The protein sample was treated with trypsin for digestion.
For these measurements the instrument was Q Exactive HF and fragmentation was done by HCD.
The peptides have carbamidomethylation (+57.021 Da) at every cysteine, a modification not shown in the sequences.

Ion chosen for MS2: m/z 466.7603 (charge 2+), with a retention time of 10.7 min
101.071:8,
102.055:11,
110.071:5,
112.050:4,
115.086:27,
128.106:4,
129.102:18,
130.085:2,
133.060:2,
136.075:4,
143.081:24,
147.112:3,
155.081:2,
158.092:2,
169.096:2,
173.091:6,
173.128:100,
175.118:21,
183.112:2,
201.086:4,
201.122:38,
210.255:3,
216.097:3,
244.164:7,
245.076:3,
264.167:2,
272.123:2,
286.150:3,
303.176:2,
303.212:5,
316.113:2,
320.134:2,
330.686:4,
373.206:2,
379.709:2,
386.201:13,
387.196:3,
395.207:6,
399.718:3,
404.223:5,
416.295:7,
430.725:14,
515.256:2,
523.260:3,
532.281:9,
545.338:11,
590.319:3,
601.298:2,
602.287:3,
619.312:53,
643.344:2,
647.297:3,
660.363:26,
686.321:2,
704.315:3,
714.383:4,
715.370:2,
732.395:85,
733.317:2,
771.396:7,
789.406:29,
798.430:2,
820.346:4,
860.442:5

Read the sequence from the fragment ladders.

The precursor is at m/z 466.7603, its charge is 2+, and its neutral mass is 931.506 Da.

The y series goes from the C-terminus, and its starting value is water plus a proton (19.018):
y1 175.118: +156.100 = R
y2 303.176: +128.058 = Q
y3 404.223: +101.047 = T
y4 532.281: +128.058 = Q
y5 619.312: +87.031 = S
y6 732.395: +113.083 = L/I
From the end of the y ladder to the whole peptide (MH+): 200.12 = a gap, perhaps L/I + S, or T + V

Combined: <200.12>LSQTQR. These steps give only the mass of each gap. Each L may be isoleucine.

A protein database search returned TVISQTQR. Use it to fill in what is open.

Gap 200.12 -> TV (200.116)
The whole peptide comes to 931.509 Da, against 931.506 measured.

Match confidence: very strong, 99%
Marked peaks: 101.071 = immonium Q; 158.092 = y1-NH3; 173.128 = a2; 175.118 = y1; 183.112 = b2-H2O; 201.122 = b2; 216.097 = internal SQ; 286.150 = y2-NH3; 303.176 = y2; 387.196 = y3-NH3; 404.223 = y3; 515.256 = y4-NH3; 532.281 = y4; 601.298 = y5-H2O; 602.287 = y5-NH3; 619.312 = y5; 714.383 = y6-H2O; 715.370 = y6-NH3; 732.395 = y6